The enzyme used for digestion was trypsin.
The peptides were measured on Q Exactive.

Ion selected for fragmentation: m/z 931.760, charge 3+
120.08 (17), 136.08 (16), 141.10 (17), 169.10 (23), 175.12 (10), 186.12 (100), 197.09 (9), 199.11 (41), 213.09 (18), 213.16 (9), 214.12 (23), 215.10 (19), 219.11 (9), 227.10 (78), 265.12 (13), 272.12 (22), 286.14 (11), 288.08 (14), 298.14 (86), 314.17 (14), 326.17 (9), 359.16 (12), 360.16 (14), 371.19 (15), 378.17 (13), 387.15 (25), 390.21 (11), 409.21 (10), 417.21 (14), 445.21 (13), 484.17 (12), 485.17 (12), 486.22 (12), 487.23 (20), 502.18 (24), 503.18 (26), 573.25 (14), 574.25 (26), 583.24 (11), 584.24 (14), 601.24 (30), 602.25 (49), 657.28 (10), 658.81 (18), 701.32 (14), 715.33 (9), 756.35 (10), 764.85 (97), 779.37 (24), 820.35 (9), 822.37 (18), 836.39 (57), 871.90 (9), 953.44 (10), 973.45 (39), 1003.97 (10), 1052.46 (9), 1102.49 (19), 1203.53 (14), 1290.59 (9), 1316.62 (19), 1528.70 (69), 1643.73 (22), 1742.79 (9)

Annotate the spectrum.
175.12 y1 +R | 390.21 y3 +QS | 779.37 y6 +PYE | 836.39 y7 +G | 973.45 y8 +H | 487.23 y8(2+) | 1102.49 y9 +E | 1203.53 y10 +T | 1316.62 y11 +L | 658.81 y11(2+) | 1528.70 y13 +PD | 764.85 y13(2+) | 1643.73 y14 +D | 822.37 y14(2+) | 1742.79 y15 +V | 871.90 y15(2+) | 953.44 y16(2+) +Y | 1003.97 y17(2+) +T | 1290.59 y22(2+) | 214.12 b2 +NV | 756.35 y13-NH3(2+) | 197.09 b2-NH3 | 186.12 a2 | 199.11 int PE-CO | 213.09 int DP | 215.10 int VD | 219.11 int AF | 227.10 int PE | 265.12 int TY | 298.14 int PEA | 326.17 int VPE | 360.16 int FET-H2O | 378.17 int FET | 445.21 int PEAF | 574.25 int PEAFE | 120.08 imm(F) | 136.08 imm(Y)

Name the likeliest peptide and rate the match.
{"NVPEAFETYVDPDLTEHGPYEQSR": 0.99}

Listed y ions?
y1, y3, y6, y7, y8, y9, y10, y11, y13, y14, y15, y16, y17 and y22.

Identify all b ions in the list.
b2.

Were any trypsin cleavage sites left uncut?
There are none.